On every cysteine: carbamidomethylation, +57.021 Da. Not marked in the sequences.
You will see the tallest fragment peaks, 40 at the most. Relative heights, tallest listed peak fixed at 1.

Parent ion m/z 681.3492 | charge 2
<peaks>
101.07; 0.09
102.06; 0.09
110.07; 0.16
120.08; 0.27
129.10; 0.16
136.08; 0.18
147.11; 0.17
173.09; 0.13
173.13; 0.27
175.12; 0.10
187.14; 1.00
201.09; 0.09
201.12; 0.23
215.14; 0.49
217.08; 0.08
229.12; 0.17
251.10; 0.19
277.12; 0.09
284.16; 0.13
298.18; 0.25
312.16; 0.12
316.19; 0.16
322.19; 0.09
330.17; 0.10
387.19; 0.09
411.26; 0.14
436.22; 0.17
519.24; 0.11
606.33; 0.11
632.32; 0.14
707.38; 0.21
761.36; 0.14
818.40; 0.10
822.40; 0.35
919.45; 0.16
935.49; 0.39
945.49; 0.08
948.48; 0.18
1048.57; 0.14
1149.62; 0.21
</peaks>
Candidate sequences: {"LDTLTWLNEEK": "99%"}
Modified residues: none
Monoisotopic mass: 1360.6874 Da
Error: -2.6 ppm
Share of listed intensity explained: 22%
Backbone bonds with an ion: 7 of 10
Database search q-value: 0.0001
Measured neutral mass: 1360.684 Da
Residues whose order the peaks leave open: L1-D2, N8-E10
Identified fragments: 201.12 [a2], 147.11 [y1], 229.12 [b2], 919.45 [y7], 129.10 [y1-H2O], 632.32 [y5], 312.16 [b3-H2O], 519.24 [y4], 330.17 [b3], 818.40 [y6], 102.06 [imm E], 387.19 [y3-H2O]

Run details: The sample comes from Dicentrarchus labrax. Recorded for this sample: material: liver; time: 85 days of feeding. enzyme=trypsin. Note that the instrument was Q Exactive.